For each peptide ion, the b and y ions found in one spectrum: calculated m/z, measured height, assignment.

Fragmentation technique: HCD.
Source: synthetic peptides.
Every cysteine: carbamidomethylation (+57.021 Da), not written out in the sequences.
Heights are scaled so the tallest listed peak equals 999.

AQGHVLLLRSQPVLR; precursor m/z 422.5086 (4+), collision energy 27
200.10, 88 b2
242.67, 18 y4 2+
387.27, 35 y3
394.18, 88 b4
428.26, 53 y7 2+
477.64, 245 y12 3+
484.32, 105 y4
484.80, 333 y8 2+
493.25, 35 b5
496.64, 719 y13 3+
539.33, 245 y14 3+
541.35, 806 y9 2+
597.89, 999 y10 2+
606.34, 35 b6
647.42, 648 y11 2+
699.41, 35 y6
715.95, 70 y12 2+
744.46, 18 y13 2+

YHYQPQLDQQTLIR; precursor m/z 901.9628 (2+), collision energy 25
301.13, 571 b2
464.19, 357 b3
592.25, 714 b4
758.45, 143 y6
820.43, 214 y13 2+
873.48, 71 y7
1211.67, 999 y10
1339.73, 214 y11
1502.80, 357 y12

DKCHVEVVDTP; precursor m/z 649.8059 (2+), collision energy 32
116.07, 999 y1
217.12, 300 y2
244.13, 20 b2
320.65, 20 b5 2+
385.17, 110 b6 2+
404.16, 20 b3
434.70, 250 b7 2+
484.24, 110 b8 2+
541.22, 80 b4
541.75, 300 b9 2+
592.27, 140 b10 2+
640.29, 160 b5
769.33, 150 b6
868.40, 240 b7
967.47, 160 b8
1055.48, 10 y9
1082.49, 170 b9
1183.54, 120 b10

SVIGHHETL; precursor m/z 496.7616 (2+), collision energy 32
132.10, 180 y1
187.11, 799 b2
233.15, 180 y2
300.19, 30 b3
316.17, 20 b6 2+
347.17, 50 y6 2+
380.69, 80 b7 2+
403.71, 410 y7 2+
431.21, 110 b8 2+
453.25, 40 y8 2+
494.27, 50 b5
499.25, 539 y4
631.33, 140 b6
636.31, 230 y5
693.33, 719 y6
760.37, 150 b7
806.42, 999 y7
861.42, 40 b8

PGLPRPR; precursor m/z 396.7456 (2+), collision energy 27
155.08, 999 b2
175.12, 350 y1
263.17, 430 y4 2+
268.17, 480 b3
272.17, 260 y2
319.71, 140 y5 2+
348.22, 170 y6 2+
521.32, 130 b5
525.33, 789 y4
618.37, 60 b6
638.41, 50 y5
695.43, 390 y6

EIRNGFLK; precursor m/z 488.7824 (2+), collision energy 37
147.11, 699 y1
243.13, 10 b2
260.20, 200 y2
399.24, 90 b3
407.27, 10 y3
424.26, 80 y7 2+
513.28, 40 b4
570.30, 430 b5
578.33, 20 y5
717.37, 999 b6
734.43, 50 y6
830.45, 240 b7

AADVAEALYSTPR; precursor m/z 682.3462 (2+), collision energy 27
143.08, 90 b2
175.12, 20 y1
258.11, 569 b3
272.17, 180 y2
357.18, 270 b4
373.22, 210 y3
428.21, 170 b5
460.25, 290 y4
557.26, 150 b6
623.31, 629 y5
628.29, 150 b7
736.40, 440 y6
741.38, 110 b8
807.44, 569 y7
904.44, 40 b9
936.48, 699 y8
991.47, 20 b10
1007.52, 999 y9
1106.58, 100 y10
1221.61, 100 y11

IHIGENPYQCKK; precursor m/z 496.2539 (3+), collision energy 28
147.11, 50 y1
251.15, 609 b2
275.21, 30 y2
332.67, 30 b6 2+
364.23, 160 b3
381.20, 40 b7 2+
412.21, 440 y6 2+
421.26, 20 b4
435.24, 100 y3
469.23, 110 y7 2+
533.75, 40 y8 2+
550.30, 100 b5
562.26, 410 y9 2+
563.30, 300 y4
618.81, 999 y10 2+
664.34, 480 b6
687.34, 200 y11 2+
726.36, 120 y5
823.41, 260 y6
937.46, 50 y7
1123.52, 40 y9

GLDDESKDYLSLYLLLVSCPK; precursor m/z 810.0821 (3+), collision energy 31
147.11, 140 y1
171.11, 80 b2
244.17, 559 y2
286.14, 40 b3
404.20, 679 y3
491.23, 599 y4
530.21, 40 b5
568.76, 40 b10 2+
590.30, 849 y5
612.27, 150 b11 2+
617.24, 30 b6
668.82, 160 b12 2+
703.38, 999 y6
745.34, 60 b7
750.35, 280 b13 2+
806.89, 80 b14 2+
816.46, 669 y7
860.36, 80 b8
863.43, 30 b15 2+
929.55, 320 y8
1023.43, 140 b9
1092.61, 200 y9
1136.51, 150 b10
1223.54, 250 b11
1292.73, 50 y11
1336.63, 380 b12
1499.69, 160 b13
1612.77, 60 b14